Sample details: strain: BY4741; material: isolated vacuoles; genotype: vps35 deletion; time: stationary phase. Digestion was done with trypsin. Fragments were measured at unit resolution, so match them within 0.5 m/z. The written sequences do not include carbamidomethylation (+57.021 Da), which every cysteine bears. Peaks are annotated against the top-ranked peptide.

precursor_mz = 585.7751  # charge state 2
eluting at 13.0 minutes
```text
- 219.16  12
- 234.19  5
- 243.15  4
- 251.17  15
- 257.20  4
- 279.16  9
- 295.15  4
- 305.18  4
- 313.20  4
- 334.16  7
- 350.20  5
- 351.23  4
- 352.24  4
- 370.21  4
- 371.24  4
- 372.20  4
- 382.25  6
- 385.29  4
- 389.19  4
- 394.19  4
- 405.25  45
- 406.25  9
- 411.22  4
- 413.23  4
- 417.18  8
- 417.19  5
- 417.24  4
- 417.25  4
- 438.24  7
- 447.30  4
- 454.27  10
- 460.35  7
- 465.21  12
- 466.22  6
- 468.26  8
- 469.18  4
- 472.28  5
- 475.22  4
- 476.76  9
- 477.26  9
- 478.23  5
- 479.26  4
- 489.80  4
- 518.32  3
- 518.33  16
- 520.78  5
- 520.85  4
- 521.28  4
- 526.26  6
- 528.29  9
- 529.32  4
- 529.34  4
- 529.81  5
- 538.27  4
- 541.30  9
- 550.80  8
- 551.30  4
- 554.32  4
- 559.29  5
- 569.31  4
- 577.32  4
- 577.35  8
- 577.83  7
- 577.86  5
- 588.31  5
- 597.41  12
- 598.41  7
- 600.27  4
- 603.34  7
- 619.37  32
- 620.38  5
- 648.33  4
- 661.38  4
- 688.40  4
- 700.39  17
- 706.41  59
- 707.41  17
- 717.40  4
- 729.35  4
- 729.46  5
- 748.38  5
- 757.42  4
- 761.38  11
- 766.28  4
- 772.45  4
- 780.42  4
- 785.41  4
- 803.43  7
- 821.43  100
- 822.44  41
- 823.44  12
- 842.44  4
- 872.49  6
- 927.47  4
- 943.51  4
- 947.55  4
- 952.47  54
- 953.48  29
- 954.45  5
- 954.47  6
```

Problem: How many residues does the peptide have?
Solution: The peptide is 11 residues long.

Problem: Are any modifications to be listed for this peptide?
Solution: No modification to report.

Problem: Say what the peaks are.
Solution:
* 234.19 = y2
* 405.25 = y4
* 518.33 = y5
* 619.37 = y6
* 706.41 = y7
* 821.43 = y8
* 952.47 = y9
* 476.76 = y9²⁺
* 219.16 = b2
* 350.20 = b3
* 465.21 = b4
* 766.28 = b7
* 823.44 = b8
* 688.40 = y7-H2O
* 803.43 = y8-H2O
* 541.30 = y10-H2O²⁺
* 447.30 = b4-H2O
* 748.38 = b7-H2O
* 406.25 = y4 iso1
* 620.38 = y6 iso1
* 707.41 = y7 iso1
* 822.44 = y8 iso1
* 953.48 = y9 iso1

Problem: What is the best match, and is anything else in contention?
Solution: {"AFMDSTIGNSK": "confident"}

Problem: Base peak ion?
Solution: m/z 821.43 is due to y8, that is, the last 8 residues (DSTIGNSK), charge 1+.

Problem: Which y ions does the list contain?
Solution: y2, y4, y5, y6, y7, y8 and y9.